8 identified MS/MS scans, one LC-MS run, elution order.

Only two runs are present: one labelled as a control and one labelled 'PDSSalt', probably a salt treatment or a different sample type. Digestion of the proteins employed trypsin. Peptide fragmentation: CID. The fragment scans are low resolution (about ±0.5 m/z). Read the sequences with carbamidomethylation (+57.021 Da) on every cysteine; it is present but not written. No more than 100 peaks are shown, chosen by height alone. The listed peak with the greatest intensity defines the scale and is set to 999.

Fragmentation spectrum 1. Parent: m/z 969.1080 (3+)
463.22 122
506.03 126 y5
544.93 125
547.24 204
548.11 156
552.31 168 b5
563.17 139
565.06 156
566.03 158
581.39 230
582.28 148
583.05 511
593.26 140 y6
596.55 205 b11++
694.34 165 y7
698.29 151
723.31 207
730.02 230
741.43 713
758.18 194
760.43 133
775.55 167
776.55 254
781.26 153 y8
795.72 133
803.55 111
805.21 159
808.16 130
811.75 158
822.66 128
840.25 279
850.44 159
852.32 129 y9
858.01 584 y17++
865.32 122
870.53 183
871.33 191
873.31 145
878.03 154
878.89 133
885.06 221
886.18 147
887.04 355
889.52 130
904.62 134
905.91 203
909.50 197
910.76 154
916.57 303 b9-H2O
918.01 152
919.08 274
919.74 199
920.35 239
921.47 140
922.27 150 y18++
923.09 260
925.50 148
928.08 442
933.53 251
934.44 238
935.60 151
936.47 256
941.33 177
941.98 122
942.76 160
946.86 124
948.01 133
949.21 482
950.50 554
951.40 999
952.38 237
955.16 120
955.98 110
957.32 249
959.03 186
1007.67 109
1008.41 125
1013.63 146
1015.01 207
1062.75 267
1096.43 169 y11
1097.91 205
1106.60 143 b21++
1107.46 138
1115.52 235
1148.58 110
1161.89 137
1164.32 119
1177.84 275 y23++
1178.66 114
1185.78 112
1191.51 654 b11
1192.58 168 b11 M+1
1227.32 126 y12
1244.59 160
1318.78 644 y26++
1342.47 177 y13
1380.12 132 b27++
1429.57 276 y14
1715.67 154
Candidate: LRPGQPDAVQEPSTSDMEDASTSSSGQK (very high, 99%)
Modified residues: none
Precursor error: -0.7 ppm
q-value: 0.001

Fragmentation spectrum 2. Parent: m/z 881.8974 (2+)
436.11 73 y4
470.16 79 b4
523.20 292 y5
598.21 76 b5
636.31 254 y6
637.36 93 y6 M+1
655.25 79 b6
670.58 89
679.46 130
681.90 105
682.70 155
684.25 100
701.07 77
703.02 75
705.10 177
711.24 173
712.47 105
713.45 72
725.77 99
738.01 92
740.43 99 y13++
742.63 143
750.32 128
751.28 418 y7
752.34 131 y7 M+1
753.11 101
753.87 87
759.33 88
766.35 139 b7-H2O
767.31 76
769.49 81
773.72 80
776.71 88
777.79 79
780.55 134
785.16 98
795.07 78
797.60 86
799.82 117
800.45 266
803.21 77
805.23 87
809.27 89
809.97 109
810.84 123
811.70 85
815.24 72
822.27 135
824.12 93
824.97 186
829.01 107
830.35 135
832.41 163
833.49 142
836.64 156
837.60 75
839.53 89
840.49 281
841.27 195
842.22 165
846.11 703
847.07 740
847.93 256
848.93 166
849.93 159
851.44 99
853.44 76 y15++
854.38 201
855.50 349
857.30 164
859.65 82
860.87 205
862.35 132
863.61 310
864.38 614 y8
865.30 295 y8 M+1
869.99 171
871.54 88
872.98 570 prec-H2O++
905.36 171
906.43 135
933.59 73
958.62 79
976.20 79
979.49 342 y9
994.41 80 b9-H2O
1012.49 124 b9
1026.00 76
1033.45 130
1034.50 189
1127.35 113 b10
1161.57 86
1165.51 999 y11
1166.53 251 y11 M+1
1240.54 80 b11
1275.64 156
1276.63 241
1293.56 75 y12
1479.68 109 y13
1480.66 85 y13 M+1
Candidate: GPEWQGEDIDLSSSSR (very high, 99%)
Modified residues: none
Precursor error: -0.2 ppm
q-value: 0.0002

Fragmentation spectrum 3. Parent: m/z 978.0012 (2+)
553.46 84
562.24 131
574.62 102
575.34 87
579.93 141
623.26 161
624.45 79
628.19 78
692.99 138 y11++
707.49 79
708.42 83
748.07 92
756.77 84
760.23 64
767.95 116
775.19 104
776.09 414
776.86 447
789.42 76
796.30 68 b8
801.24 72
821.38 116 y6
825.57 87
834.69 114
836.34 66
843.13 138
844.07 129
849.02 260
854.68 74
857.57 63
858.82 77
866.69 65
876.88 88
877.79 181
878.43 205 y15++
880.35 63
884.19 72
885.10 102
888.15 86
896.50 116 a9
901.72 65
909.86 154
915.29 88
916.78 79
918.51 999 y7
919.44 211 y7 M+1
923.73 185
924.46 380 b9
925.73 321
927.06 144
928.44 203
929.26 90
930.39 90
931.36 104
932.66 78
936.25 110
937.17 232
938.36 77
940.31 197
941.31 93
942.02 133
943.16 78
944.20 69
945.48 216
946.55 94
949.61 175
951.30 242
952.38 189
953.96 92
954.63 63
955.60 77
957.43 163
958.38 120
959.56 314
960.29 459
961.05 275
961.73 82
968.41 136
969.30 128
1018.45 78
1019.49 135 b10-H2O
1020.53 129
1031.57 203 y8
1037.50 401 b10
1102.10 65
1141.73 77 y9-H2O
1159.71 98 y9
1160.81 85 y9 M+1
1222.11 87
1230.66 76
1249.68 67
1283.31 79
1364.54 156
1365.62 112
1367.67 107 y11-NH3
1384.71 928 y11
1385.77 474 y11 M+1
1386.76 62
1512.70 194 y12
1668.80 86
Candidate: AQGSVQPQQLPQFEEIR (very high, 99%)
Modified residues: none
Precursor error: -1.5 ppm
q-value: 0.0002

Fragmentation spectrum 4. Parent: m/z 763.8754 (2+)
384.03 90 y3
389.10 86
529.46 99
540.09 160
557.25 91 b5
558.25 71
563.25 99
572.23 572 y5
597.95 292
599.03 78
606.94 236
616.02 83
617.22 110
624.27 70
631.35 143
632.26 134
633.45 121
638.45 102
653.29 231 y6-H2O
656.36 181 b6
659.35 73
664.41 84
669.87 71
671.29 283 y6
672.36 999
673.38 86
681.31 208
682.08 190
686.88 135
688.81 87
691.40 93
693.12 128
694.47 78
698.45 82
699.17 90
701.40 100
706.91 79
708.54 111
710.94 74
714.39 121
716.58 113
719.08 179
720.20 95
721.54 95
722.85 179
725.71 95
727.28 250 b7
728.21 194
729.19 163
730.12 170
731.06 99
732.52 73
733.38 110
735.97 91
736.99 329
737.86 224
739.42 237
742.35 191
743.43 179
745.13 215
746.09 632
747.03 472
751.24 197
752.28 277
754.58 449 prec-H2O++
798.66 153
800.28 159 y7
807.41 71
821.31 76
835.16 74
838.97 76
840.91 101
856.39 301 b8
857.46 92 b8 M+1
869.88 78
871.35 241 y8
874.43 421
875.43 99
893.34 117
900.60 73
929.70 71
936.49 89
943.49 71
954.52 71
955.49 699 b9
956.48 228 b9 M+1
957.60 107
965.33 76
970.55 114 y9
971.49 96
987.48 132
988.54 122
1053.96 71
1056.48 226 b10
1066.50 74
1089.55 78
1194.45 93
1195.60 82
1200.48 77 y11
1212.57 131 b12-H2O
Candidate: QVVTEVAEVTSSMF (very high, 98%)
Modified residues: none
Precursor error: +1.9 ppm
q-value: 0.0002

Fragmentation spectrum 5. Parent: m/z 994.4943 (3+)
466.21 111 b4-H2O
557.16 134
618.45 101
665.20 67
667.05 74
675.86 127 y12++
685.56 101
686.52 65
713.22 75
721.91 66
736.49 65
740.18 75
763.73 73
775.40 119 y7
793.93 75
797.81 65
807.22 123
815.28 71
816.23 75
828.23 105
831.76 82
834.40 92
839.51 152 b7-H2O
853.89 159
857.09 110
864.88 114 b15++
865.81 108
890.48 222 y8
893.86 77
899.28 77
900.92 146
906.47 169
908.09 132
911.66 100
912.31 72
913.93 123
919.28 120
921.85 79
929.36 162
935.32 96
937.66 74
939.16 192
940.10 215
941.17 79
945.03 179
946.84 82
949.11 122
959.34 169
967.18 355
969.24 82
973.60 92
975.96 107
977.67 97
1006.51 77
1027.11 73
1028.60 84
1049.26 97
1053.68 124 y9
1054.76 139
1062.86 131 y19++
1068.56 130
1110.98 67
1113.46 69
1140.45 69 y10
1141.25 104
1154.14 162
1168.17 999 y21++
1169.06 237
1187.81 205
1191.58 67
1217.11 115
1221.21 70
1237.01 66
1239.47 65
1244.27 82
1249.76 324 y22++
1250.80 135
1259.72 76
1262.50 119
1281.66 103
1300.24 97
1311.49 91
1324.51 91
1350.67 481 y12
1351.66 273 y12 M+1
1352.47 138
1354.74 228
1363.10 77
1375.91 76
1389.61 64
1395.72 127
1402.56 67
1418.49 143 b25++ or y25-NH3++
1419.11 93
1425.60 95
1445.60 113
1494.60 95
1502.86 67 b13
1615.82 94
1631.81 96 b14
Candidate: EQLIYPLTADQETEPLSYDGMVDLLK (high, 90%)
Modified residues: none
Precursor error: -0.6 ppm
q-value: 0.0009

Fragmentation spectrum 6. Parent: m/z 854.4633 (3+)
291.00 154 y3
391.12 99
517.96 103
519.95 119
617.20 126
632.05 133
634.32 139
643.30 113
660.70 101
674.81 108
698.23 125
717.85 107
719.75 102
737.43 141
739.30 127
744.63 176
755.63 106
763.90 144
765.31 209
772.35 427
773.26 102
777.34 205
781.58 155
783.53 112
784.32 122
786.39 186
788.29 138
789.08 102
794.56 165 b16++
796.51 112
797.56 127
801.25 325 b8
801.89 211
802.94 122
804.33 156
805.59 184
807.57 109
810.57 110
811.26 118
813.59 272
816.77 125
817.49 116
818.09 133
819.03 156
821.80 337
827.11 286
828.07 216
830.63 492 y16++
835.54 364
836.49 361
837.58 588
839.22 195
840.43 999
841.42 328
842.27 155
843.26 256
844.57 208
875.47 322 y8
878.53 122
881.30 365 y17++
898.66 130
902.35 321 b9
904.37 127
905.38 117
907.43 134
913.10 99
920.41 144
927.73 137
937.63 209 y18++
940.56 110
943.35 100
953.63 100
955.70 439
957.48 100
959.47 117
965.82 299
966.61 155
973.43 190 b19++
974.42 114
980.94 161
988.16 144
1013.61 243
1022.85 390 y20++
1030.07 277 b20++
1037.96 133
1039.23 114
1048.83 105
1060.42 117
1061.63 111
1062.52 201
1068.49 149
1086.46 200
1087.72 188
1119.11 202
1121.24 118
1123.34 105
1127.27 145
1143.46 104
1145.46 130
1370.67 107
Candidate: GTVMELGITPIVTSGMVMQLLVGSK (high, 90%)
Modified residues: none
Precursor error: +0.1 ppm
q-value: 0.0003

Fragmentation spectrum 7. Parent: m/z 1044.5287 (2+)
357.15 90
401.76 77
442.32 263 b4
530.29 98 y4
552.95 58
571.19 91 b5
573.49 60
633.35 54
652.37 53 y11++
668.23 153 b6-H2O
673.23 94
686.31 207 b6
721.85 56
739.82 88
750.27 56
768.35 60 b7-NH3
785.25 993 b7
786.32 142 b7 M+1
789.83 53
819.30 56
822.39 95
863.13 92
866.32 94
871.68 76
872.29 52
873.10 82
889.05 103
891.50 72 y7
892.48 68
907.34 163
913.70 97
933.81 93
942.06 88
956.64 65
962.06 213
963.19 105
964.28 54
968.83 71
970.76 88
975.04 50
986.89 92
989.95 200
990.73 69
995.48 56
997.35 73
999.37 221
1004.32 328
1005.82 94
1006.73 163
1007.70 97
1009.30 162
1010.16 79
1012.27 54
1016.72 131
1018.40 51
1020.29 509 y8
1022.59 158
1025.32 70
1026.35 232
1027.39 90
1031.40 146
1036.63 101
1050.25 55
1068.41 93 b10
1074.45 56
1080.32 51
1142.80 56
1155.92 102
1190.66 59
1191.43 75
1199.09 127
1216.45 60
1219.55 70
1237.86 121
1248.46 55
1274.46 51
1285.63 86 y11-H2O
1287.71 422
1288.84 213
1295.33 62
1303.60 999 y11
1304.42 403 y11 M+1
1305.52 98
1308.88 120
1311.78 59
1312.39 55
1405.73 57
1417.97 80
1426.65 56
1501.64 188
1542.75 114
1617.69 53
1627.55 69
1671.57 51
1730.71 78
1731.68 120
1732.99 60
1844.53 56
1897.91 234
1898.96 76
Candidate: (ac)-ATNIEDVPSVELM(ox)TELLR (high, 90%)
Modified residues: acetylation on the N-terminus and oxidation on M13
Precursor error: -1.3 ppm
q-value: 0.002

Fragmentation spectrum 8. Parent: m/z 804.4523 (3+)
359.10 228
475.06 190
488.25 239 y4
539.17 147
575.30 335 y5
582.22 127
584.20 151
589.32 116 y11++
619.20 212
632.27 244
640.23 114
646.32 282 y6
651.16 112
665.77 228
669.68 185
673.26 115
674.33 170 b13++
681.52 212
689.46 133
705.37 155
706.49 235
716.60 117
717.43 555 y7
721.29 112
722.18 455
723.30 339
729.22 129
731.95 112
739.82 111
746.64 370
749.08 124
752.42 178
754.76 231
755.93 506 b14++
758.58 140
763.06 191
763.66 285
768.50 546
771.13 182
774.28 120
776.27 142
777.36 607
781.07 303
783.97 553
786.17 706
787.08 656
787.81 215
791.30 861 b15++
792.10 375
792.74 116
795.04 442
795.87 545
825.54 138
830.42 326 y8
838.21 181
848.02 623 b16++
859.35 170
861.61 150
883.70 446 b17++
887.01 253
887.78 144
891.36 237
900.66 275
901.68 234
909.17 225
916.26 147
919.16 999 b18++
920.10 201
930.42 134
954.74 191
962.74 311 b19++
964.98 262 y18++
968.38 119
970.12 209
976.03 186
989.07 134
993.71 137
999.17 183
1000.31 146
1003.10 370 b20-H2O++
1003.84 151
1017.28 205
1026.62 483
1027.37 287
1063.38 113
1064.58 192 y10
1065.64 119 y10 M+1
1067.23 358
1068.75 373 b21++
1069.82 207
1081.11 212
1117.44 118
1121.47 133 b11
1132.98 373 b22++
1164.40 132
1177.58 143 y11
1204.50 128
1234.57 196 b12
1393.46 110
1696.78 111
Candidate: LQLGAPPTDDLLLYAIAASVLEK (high, 90%)
Modified residues: none
Precursor error: -0.4 ppm
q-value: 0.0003